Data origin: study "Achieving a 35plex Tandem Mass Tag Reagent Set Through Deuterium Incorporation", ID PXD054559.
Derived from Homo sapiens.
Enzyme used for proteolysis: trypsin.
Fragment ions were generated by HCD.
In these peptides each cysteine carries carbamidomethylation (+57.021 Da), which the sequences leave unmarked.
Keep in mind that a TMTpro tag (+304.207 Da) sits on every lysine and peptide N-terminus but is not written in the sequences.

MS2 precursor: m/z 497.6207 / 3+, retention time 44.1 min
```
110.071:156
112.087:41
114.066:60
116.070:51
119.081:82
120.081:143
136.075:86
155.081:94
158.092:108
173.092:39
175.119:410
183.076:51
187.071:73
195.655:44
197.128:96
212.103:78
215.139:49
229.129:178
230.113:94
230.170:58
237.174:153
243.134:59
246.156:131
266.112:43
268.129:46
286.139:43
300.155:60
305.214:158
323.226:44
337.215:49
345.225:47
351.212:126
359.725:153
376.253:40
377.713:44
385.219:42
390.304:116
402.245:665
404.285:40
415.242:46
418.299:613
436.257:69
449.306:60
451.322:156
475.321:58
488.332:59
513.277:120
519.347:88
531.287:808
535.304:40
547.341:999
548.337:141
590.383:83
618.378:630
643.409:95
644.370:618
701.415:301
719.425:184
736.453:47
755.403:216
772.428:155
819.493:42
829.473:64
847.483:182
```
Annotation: 112.09 is imm. R-NH3, 155.08 is internal AT-H2O, 158.09 is y(1)-NH3, 173.09 is internal AT, 175.12 is y(1), 187.07 is internal EG, 212.10 is internal TQ-H2O, 215.14 is internal LE-CO, 229.13 is y(2)-NH3, 230.11 is internal TQ, 243.13 is internal LE, 246.16 is y(2), 268.13 is internal EGV-H2O, 286.14 is internal EGV, 300.16 is internal LEG, 305.21 is intact tag, 345.23 is y(3), 377.71 is y(7)-H2O++, 385.22 is y(4)-NH3, 390.30 is a(1), 402.25 is y(4), 418.30 is b(1), 513.28 is y(5)-H2O, 519.35 is a(2), 531.29 is y(5), 547.34 is b(2), 590.38 is a(3), 618.38 is b(3), 644.37 is y(6), 701.42 is b(4)-H2O, 719.43 is b(4), 755.40 is y(7)-NH3, 772.43 is y(7), 819.49 is a(5), 829.47 is b(5)-H2O, 847.48 is b(5)
Peptide call: LEATQLEGVAR
Confidence: 99%
Modified residues: only the fixed ones
Molecular formula: C58[13C]7H112N16[15N]2O21
Monoisotopic mass: 1489.8425 Da
Precursor error: -1.5 ppm
Cleavages seen: 10 of 10
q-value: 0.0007
From protein: Msx2-interacting protein (SPEN, Q96T58)
Protein positions: 3555-3565
Precursor neutral mass: 1489.840 Da
Residues the ladder does not order: none